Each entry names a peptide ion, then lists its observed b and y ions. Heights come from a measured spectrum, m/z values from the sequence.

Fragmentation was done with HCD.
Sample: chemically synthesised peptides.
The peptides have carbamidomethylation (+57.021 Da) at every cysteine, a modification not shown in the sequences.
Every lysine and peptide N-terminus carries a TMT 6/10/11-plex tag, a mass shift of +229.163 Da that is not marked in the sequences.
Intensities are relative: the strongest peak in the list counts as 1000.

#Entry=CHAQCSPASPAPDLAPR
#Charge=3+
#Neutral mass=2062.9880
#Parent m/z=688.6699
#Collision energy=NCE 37
peak peak_mz intensity ion
1 175.119 450 y1
2 264.134 300 b2^2+
3 272.172 190 y2
4 299.652 190 b3^2+
5 334.690 160 y6^2+
6 343.209 110 y3
7 363.681 790 b4^2+
8 370.208 40 y7^2+
9 390.201 170 b1
10 443.697 250 b5^2+
11 456.293 630 y4
12 487.213 160 b6^2+
13 527.260 450 b2
14 571.320 100 y5
15 598.297 540 b3
16 668.373 430 y6
17 726.355 320 b4
18 739.410 160 y7
19 836.462 1000 y8
20 886.386 130 b5
21 923.495 390 y9
22 973.418 160 b6
23 994.532 190 y10
24 1091.584 490 y11
25 1178.616 110 y12
26 1338.647 40 y13

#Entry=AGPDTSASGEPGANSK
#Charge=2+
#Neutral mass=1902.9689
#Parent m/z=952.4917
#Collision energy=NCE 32
peak peak_mz intensity ion
1 301.207 220 b1
2 358.229 140 b2
3 376.276 120 y1
4 463.308 140 y2
5 570.308 750 b4
6 577.351 120 y3
7 648.388 50 y4
8 671.356 90 b5
9 705.409 30 y5
10 758.388 90 b6
11 773.881 10 y14^2+
12 802.462 1000 y6
13 829.425 120 b7
14 916.457 100 b8
15 931.505 50 y7
16 973.479 60 b9
17 988.526 130 y8
18 1075.558 190 y9
19 1102.521 610 b10
20 1146.595 90 y10
21 1199.574 20 b11
22 1233.627 100 y11
23 1256.596 30 b12
24 1327.633 50 b13
25 1334.675 400 y12
26 1441.676 50 b14
27 1449.702 20 y13
28 1528.708 30 b15
29 1546.755 100 y14
30 1603.776 110 y15

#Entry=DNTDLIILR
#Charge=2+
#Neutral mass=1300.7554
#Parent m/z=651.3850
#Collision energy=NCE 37
peak peak_mz intensity ion
1 175.119 470 y1
2 288.203 60 y2
3 345.197 160 b1
4 401.287 60 y3
5 459.240 60 b2
6 514.371 50 y4
7 560.288 50 b3
8 627.455 690 y5
9 675.315 1000 b4
10 742.482 70 y6
11 788.399 820 b5
12 843.530 60 y7
13 901.483 720 b6
14 957.573 300 y8
15 1014.567 260 b7
16 1127.651 110 b8

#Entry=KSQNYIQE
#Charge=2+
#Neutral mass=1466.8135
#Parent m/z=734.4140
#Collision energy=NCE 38
peak peak_mz intensity ion
1 148.060 10 y1
2 276.119 70 y2
3 389.203 10 y3
4 458.784 580 b4^2+
5 540.316 1000 b5^2+
6 587.428 60 b1
7 596.858 420 b6^2+
8 660.887 260 b7^2+
9 674.460 20 b2
10 802.519 30 b3
11 916.562 110 b4
12 1079.625 130 b5
13 1192.709 50 b6

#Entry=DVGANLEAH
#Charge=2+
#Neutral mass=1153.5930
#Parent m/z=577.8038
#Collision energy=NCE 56
peak peak_mz intensity ion
1 156.077 1000 y1
2 227.114 90 y2
3 345.197 570 b1
4 444.266 130 b2
5 501.287 310 b3
6 572.324 170 b4
7 686.367 140 b5

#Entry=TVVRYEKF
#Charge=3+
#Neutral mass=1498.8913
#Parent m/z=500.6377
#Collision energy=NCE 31
peak peak_mz intensity ion
1 166.086 190 y1
2 331.218 190 b1
3 343.232 550 b4^2+
4 430.286 900 b2
5 489.285 490 b6^2+
6 523.344 1000 y2
7 529.355 500 b3
8 535.813 130 y6^2+
9 585.348 240 y7^2+
10 652.387 580 y3
11 815.450 730 y4
12 977.562 90 b6

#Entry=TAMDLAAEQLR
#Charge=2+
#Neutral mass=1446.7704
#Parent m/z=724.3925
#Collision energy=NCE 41
peak peak_mz intensity ion
1 175.119 580 y1
2 288.203 110 y2
3 331.218 280 b1
4 402.255 250 b2
5 416.262 240 y3
6 533.295 130 b3
7 545.304 40 y4
8 616.341 70 y5
9 648.322 1000 b4
10 687.378 100 y6
11 761.406 420 b5
12 800.462 550 y7
13 832.444 400 b6
14 903.481 180 b7
15 915.489 80 y8
16 1032.523 90 b8
17 1046.530 60 y9
18 1117.567 90 y10
19 1160.582 20 b9

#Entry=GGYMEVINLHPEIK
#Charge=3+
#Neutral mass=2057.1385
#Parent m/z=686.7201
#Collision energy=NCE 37
peak peak_mz intensity ion
1 287.192 10 b1
2 344.213 10 b2
3 358.231 70 y4^2+
4 376.276 180 y1
5 426.761 50 y5^2+
6 489.360 200 y2
7 507.276 60 b3
8 618.402 110 y3
9 638.317 80 b4
10 672.353 30 b10^2+
11 715.455 1000 y4
12 767.360 400 b5
13 785.400 10 b12^2+
14 852.514 50 y5
15 866.428 390 b6
16 965.598 10 y6
17 979.512 140 b7
18 1079.641 10 y7
19 1093.555 280 b8
20 1206.639 120 b9

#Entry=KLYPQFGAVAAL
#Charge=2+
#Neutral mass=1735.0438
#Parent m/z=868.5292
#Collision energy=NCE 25
peak peak_mz intensity ion
1 203.139 10 y2
2 274.176 10 y3
3 373.245 10 y4
4 587.428 20 b1
5 618.381 70 b6^2+
6 646.892 90 b7^2+
7 648.372 10 y7
8 682.411 500 b8^2+
9 700.512 20 b2
10 731.945 940 b9^2+
11 767.463 1000 b10^2+
12 802.982 640 b11^2+
13 863.576 110 b3
14 873.483 50 y9
15 1088.687 30 b5
16 1235.755 20 b6
17 1292.777 10 b7
18 1363.814 20 b8
19 1462.882 10 b9

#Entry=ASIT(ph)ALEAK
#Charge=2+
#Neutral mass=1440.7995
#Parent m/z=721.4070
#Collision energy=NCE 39
peak peak_mz intensity ion
1 301.207 730 b1
2 376.276 820 y1
3 388.239 1000 b2
4 447.313 860 y2
5 501.323 360 b3
6 576.355 470 y3
7 689.440 320 y4
8 753.375 20 b5
9 760.477 430 y5
10 866.459 20 b6
11 995.501 20 b7

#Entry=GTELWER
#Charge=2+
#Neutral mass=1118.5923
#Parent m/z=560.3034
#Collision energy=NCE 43
peak peak_mz intensity ion
1 175.119 1000 y1
2 287.192 90 b1
3 304.162 80 y2
4 388.239 130 b2
5 517.282 1000 b3
6 603.325 170 y4
7 630.366 590 b4
8 732.367 30 y5
9 816.445 120 b5
10 833.415 30 y6